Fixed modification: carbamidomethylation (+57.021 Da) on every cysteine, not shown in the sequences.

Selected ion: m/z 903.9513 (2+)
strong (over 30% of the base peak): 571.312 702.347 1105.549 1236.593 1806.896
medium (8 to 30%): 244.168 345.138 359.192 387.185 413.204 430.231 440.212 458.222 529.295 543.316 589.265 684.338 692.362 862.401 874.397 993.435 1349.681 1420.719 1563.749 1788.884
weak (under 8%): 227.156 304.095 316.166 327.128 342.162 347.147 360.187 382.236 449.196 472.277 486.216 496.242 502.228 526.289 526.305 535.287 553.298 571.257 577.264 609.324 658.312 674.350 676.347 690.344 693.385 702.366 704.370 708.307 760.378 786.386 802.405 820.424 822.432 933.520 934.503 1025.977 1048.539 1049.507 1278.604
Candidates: {"LSGEALMGDLQYGIDPK": "secure"}
Modified residues: none
Elemental formula: C79H127N19O27S
Monoisotopic mass: 1805.8870 Da
Precursor error: +0.6 ppm
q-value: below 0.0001
Species: Flavobacterium johnsoniae
Order not fixed by the main ion series: L1-E4, P16-K17
Identified fragments: 244.168 y2 | 304.095 int(MGD) | 342.162 y3-NH3 | 345.138 int(SGEA) | 359.192 y3 | 387.185 b4 | 430.231 a5 | 440.212 b5-H2O | 458.222 b5 | 472.277 y4 | 529.295 y5 | 543.316 a6 | 553.298 b6-H2O | 571.312 b6 | 674.350 y6-H2O | 684.338 b7-H2O | 692.362 y6 | 702.347 b7 | 802.405 y7-H2O | 820.424 y7 | 874.397 b9 | 933.520 y8 | 1048.539 y9 | 1105.549 y10 | 1236.593 y11 | 1278.604 b12 | 1349.681 y12 | 1420.719 y13 | 1563.749 b15 | 1806.896 parent

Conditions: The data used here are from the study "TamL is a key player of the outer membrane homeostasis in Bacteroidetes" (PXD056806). Species of origin: Flavobacterium johnsoniae. Protein cleavage by trypsin. Instrument: timsTOF Pro.